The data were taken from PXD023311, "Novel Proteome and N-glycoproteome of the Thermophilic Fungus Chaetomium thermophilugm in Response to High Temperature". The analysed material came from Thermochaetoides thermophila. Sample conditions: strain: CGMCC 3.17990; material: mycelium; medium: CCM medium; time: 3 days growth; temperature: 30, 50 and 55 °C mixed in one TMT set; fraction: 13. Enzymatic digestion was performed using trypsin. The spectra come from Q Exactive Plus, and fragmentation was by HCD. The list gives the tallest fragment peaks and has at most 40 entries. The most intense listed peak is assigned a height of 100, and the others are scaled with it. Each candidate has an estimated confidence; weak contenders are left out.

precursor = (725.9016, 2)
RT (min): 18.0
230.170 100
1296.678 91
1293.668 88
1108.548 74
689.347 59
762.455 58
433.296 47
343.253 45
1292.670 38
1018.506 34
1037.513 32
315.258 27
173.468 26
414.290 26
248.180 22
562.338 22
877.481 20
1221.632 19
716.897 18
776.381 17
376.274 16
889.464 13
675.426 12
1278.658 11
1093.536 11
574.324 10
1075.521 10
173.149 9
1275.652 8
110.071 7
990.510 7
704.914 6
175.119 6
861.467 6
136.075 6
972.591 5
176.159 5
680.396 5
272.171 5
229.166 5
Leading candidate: [+229.1629]-IAC[+57.0215]DSLEGK[+229.1629] - 0.99
Chemical formula: C56[13C]8H109N13[15N]2O20S | Precursor mass error: -1.1 ppm | Protein: DNA polymerase alpha subunit B (CTHT_0069650, G0SHD6)
Annotated peaks:
* 230.170 = intact tag
* 315.258 = a1
* 343.253 = b1
* 376.274 = y1
* 414.290 = b2
* 433.296 = y2
* 562.338 = y3
* 574.324 = b3
* 675.426 = y4
* 689.347 = b4
* 716.897 = p-H2O++
* 762.455 = y5
* 776.381 = b5
* 861.467 = a6
* 877.481 = y6
* 889.464 = b6
* 990.510 = a7
* 1018.506 = b7
* 1037.513 = y7
* 1075.521 = b8
* 1108.548 = y8